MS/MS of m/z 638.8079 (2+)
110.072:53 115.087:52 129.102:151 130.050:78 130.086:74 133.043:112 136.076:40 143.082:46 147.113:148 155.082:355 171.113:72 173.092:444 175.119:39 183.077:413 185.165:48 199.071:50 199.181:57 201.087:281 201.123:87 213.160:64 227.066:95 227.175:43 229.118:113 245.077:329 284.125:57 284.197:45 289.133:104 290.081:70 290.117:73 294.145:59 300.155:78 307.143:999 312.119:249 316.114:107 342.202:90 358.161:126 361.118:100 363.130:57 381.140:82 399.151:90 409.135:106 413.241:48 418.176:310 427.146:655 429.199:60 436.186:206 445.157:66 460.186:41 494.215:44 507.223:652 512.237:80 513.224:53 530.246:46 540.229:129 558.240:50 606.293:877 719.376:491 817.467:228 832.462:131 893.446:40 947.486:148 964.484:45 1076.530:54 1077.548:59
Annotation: 147.11 is y(1) +K, 307.14 is y(2) +C[Carbamidomethyl], 436.19 is y(3) +E, 507.22 is y(4) +A, 606.29 is y(5) +V, 719.38 is y(6) +I, 832.46 is y(7) +L, 947.49 is y(8) +D, 1076.53 is y(9) +E, 201.09 is b(2) +EA, 445.16 is b(4) +ED, 558.24 is b(5) +L, 129.10 is y(1)-H2O, 130.09 is y(1)-NH3, 289.13 is y(2)-H2O, 290.12 is y(2)-NH3, 418.18 is y(3)-H2O, 183.08 is b(2)-H2O, 312.12 is b(3)-H2O, 427.15 is b(4)-H2O, 540.23 is b(5)-H2O, 173.09 is a(2), 530.25 is a(5), 171.11 is int(VA), 185.17 is int(IV-CO), 199.18 is int(LI-CO), 201.12 is int(DL-CO), 213.16 is int(IV), 227.07 is int(ED-H2O), 227.18 is int(LI), 229.12 is int(DL), 245.08 is int(ED), 284.20 is int(IVA), 290.08 is int(EC[Carbamidomethyl]), 300.16 is int(VAE), 316.11 is int(AED), 342.20 is int(DLI), 358.16 is int(EDL), 361.12 is int(AEC[Carbamidomethyl]), 413.24 is int(IVAE), 429.20 is int(AEDL), 460.19 is int(VAEC[Carbamidomethyl]), 133.04 is immonium C(cam)
Likeliest peptide: EAEDLIVAEC[Carbamidomethyl]K (prob. 99%)
PTMs: carbamidomethylation on C10; Precursor mass error: -0.3 ppm; Share of listed intensity explained: 83%; Backbone bonds with an ion: 9 of 10; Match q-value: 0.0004; Precursor neutral mass: 1275.601 Da

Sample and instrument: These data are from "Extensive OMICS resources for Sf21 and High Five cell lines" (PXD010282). Species listed for the study: Spodoptera frugiperda and Trichoplusia ni. Recorded for this sample: strain: Sf21; material: cells; extract: tryptic peptides, high pH reversed-phase prefractionated; method: MaxQuant Andromeda peak list, HCD FTMS. Proteins were proteolysed with trypsin. Processing: isotope clusters collapsed and converted to charge 1; other peaks left as measured.